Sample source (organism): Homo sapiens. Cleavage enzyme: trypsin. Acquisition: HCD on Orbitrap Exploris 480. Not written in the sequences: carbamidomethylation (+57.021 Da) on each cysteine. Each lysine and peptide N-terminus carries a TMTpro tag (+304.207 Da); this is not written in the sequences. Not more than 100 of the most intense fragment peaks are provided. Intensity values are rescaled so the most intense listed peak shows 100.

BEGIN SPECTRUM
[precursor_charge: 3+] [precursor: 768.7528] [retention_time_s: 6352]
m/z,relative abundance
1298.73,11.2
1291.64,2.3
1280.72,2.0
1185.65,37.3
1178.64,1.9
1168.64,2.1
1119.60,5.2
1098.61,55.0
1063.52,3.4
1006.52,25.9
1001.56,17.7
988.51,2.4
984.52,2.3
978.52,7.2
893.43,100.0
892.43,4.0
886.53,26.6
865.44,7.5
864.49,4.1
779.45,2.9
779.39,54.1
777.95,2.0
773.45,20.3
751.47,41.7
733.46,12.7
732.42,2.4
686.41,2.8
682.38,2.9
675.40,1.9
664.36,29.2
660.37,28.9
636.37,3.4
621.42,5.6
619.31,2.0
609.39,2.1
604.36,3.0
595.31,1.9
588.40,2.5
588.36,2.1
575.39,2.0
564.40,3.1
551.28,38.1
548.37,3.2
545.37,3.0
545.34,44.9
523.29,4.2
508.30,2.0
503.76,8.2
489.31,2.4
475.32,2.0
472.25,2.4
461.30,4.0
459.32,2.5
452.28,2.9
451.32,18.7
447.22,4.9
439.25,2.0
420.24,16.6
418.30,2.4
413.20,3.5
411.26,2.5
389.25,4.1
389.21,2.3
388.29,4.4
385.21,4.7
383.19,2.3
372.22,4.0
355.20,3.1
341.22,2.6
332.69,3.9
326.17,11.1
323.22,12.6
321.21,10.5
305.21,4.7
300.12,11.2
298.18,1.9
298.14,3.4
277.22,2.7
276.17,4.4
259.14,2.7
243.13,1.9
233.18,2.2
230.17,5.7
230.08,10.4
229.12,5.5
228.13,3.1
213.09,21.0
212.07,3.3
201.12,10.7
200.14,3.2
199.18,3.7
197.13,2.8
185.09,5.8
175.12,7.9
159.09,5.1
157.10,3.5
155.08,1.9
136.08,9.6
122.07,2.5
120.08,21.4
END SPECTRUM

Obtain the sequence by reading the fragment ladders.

Precursor: m/z 768.7528; charge: 3+; neutral mass: 2303.237 Da.

Beginning at water plus a proton (19.018), read the y ions from the C-terminus:
y1 175.12: +156.10 = R
y2 276.17: +101.05 = T
y3 389.25: +113.08 = L/I
y? 545.34: +156.09 = tentatively R, or G + V, order unknown
y? 660.37: +115.03 = D
y? 773.45: +113.08 = L/I
y? 886.53: +113.08 = L/I
y? 1001.56: +115.03 = D
y? 1098.61: +97.05 = P
y? 1185.65: +87.04 = S
y? 1298.73: +113.08 = L/I
Delta (MH+ - last y): 1005.51 = residues left unassigned

b ladder, read from the N-terminal end, beginning with a proton (1.007):
b1 420.24: +419.23 = D with the terminal +304.21
b2 551.28: +131.04 = M
b3 664.36: +113.08 = L/I
b4 779.39: +115.03 = D
b5 893.43: +114.04 = N
b6 1006.52: +113.09 = L/I
b7 1119.60: +113.08 = L/I

Sequence with mass gaps: DMLDNLLSPDLLD[156.09]LTR. L stands for leucine or isoleucine, which have the same mass.

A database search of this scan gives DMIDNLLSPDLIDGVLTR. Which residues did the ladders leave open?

- GV: calculated 156.090, observed 156.09
Peptide mass: 2303.237 Da (calculated).

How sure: near certain, 99%
Annotated peaks: 175.12: y1, 276.17: y2, 389.25: y3, 545.34: y5, 660.37: y6, 773.45: y7, 886.53: y8, 1001.56: y9, 1098.61: y10, 1185.65: y11, 1298.73: y12, 420.24: b1, 551.28: b2, 664.36: b3, 779.39: b4, 893.43: b5, 1006.52: b6, 1119.60: b7, 259.14: y2-NH3, 372.22: y3-NH3, 1280.72: y12-H2O, 988.51: b6-H2O, 523.29: a2, 636.37: a3, 865.44: a5, 978.52: a6, 157.10: internal GV, 185.09: internal SP, 200.14: internal NL-CO, 201.12: internal LS, 213.09: internal PD, 228.13: internal NL, 229.12: internal ID, 230.08: internal DN, 298.18: internal LSP, 300.12: internal SPD, 326.17: internal PDL, 341.22: internal NLL, 385.21: internal IDGV, 411.26: internal LLSP, 413.20: internal LSPD, 439.25: internal PDLI, 305.21: cleaved tag